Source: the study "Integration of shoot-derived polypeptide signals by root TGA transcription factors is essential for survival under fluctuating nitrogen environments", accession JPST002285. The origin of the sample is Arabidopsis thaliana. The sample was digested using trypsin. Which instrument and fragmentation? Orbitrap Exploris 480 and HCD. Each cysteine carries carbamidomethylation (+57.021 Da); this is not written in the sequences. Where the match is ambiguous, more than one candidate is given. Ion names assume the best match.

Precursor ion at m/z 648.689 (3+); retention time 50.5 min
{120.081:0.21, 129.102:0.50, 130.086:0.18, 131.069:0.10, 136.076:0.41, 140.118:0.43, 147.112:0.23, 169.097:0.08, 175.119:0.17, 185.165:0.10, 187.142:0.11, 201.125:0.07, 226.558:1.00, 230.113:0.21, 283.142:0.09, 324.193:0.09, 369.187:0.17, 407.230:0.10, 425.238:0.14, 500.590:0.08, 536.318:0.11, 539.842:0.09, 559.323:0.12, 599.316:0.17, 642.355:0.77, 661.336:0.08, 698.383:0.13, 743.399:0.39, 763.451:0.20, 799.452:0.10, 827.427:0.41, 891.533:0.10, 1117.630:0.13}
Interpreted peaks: {"175.12": "y1", "536.32": "y4", "763.45": "y6", "891.53": "y7", "1117.63": "y9", "559.32": "y9²⁺", "599.32": "b5", "698.38": "b6", "827.43": "b7", "120.08": "imm(F)"}
Suggested sequence: ERIEAVEPEKNLITFR
Posterior probability: 90%
Mods: none | Theoretical neutral mass: 1943.0476 Da | Bonds covered: 7 of 15 | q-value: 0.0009 | Residues the ladder does not order: E1-A5, P8-E9, N11-L12, I13-F15